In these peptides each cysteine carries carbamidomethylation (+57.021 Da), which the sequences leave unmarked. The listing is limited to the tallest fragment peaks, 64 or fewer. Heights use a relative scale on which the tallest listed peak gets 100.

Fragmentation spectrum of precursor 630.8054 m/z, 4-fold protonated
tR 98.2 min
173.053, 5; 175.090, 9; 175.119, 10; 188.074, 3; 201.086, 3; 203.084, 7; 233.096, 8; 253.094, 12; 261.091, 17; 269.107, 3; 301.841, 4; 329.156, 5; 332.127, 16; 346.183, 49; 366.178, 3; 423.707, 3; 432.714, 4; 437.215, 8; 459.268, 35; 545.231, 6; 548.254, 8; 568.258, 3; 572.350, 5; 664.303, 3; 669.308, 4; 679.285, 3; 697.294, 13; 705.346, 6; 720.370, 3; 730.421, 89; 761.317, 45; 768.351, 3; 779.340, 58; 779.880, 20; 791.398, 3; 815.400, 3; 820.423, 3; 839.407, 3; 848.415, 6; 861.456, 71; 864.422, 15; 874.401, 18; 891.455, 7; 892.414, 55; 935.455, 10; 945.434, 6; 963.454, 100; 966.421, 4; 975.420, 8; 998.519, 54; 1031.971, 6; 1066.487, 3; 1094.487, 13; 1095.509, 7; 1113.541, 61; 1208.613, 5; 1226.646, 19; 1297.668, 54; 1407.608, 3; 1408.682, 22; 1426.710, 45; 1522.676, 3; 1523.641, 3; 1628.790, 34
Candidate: N(deam)GTDRFSLAMEAIDHMTGLLGNR
Confidence: probable
Intensity explained: 85% | Bond coverage: 15 of 22 | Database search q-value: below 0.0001 | Source protein: Phosphoketolase (SMACR_06396, A0A8S8ZI62)
Interpreted peaks: 173.053 b2+, 175.090 int AM-CO, 175.119 y1+, 201.086 int EA, 203.084 int AM, 233.096 int MT, 253.094 int DH, 261.091 int ME, 269.107 int HM, 329.156 y3-NH3+, 332.127 int AME, 346.183 y3+, 366.178 int IDH, 437.215 int AIDH, 459.268 y4+, 545.231 b5+, 572.350 y5+, 705.346 y13-NH3++, 730.421 y7+, 761.317 b7-H2O+, 779.340 b7+, 861.456 y8+, 864.422 a8+, 874.401 b8-H2O+, 892.414 b8+, 935.455 a9+, 945.434 b9-H2O+, 963.454 b9+, 966.421 b18-NH3++, 998.519 y9+, 1094.487 b10+, 1113.541 y10+, 1208.613 y11-H2O+, 1297.668 y12+, 1426.710 y13+, 1522.676 b14+, 1628.790 y15+

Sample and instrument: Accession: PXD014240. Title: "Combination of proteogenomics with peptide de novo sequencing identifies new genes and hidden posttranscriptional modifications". Species: Sordaria macrospora. Recorded for this sample: strain: R19027 (wild type); genotype: wild type; genome: PRJNA391581; material: mycelium; time: 7 days; medium: BMM liquid medium; method: trypsin digestion, pH 8. Proteolytic enzyme: trypsin.